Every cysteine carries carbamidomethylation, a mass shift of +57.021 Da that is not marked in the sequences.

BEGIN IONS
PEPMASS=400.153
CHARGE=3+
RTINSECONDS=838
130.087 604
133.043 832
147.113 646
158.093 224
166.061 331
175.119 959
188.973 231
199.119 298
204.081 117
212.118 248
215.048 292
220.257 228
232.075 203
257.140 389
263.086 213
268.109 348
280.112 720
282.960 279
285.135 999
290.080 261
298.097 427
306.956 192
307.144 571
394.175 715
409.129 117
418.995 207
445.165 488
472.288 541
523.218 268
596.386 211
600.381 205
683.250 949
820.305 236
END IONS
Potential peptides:
* ACFHCESCK [almost certain, 99%]
Modified residues: only the fixed ones
Formula: C47H71N15O16S3
Calculated mass: 1197.4365 Da
Matched intensity: 42%
Protein match: LIM and SH3 domain protein 1 (LASP1, A0A3Q2HWA0)
Observed mass: 1197.437 Da
Order not shown by the fragments: A1-C2
Assigned peaks: 147.113 is y1, 307.144 is y2, 394.175 is y3, 523.218 is y4, 683.250 is y5, 820.305 is y6, 232.075 is b2, 130.087 is y1-NH3, 204.081 is a2, 445.165 is internal CFH, 133.043 is C(cam) immonium

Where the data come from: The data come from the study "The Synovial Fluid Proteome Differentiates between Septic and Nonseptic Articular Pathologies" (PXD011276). The sample under study is from Equus caballus. The protein sample was treated with trypsin for digestion. The spectra were recorded on Q Exactive.